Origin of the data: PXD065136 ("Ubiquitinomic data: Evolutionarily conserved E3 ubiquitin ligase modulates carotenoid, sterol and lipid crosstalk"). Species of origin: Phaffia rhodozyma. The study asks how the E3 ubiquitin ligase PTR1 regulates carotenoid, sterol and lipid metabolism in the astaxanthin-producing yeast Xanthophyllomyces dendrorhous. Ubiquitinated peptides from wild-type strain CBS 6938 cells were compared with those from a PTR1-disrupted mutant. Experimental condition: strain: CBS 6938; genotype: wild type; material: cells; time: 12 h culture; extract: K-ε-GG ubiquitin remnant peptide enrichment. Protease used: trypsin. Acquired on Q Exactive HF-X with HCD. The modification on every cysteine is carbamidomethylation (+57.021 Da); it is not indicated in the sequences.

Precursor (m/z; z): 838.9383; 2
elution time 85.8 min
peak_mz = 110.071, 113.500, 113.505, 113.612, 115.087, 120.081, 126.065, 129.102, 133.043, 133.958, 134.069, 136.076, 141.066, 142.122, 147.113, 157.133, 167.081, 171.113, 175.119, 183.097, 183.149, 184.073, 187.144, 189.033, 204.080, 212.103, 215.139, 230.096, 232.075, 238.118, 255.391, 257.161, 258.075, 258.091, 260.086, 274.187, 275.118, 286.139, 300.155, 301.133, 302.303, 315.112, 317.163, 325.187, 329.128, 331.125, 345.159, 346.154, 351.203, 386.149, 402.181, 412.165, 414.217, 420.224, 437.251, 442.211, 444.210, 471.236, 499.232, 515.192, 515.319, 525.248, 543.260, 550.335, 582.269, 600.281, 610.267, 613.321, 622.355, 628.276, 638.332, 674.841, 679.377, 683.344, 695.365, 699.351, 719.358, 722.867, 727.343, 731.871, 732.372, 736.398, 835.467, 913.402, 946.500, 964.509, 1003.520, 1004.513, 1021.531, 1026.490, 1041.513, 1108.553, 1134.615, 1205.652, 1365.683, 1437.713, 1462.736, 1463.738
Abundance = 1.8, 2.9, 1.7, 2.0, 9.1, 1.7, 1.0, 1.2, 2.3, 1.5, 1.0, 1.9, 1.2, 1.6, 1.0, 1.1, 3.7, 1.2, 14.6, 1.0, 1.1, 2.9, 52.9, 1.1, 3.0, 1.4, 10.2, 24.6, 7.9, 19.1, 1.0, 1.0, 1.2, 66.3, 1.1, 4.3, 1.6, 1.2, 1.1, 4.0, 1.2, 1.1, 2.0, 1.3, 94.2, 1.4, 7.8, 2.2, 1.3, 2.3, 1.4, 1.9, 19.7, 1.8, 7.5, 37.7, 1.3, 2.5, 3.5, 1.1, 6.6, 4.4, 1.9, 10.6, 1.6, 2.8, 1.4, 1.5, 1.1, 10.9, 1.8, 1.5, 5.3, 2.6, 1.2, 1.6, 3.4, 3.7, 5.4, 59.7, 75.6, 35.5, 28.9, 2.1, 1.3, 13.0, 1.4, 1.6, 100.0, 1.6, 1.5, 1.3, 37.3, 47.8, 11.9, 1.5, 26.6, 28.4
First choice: TIPCAIGEVGELYVR
Confidence: almost certain, 99%
Modifications: only the fixed ones; Formula: C74H121N19O23S; Monoisotopic mass: 1675.8603 Da; Share of listed intensity explained: 86%; Bond coverage: 13 of 14; Source protein: Alpha-aminoadipate reductase (A0A0F7SEP1); Protein positions: 644-658; Protein's organism: Phaffia rhodozyma; Precursor neutral mass: 1675.862 Da
Labelled peaks: 1021.53: y9; 329.13: PCA internal; 732.37: y13²⁺ iso1; 258.09: PC internal; 731.87: y13²⁺; 187.14: a2; 1205.65: y11; 442.21: IPCA internal; 1134.62: y10; 736.40: y6; 835.47: y7; 1463.74: y13 iso1; 1462.74: y13; 230.10: PC-CO internal; 175.12: y1; 964.51: y8; 1365.68: y12; 628.28: PCAIGE internal; 550.34: y4; 215.14: b2; 232.08: CA internal; 345.16: CAI internal; 437.25: y3; 679.38: y5; 525.25: b5-H2O; 274.19: y2; 722.87: y13-H2O²⁺; 499.23: PCAIG internal; 204.08: CA-CO internal; 683.34: y12²⁺; 133.04: Imm-C(cam); 136.08: Imm-Y; 543.26: b5; 638.33: b6-H2O; 420.22: y3-NH3; 1004.51: y9-NH3; 1003.52: y9-H2O; 402.18: CAIG internal; 946.50: y8-H2O; 286.14: GEV internal; 171.11: IG internal; 300.16: IGE internal; 257.16: y2-NH3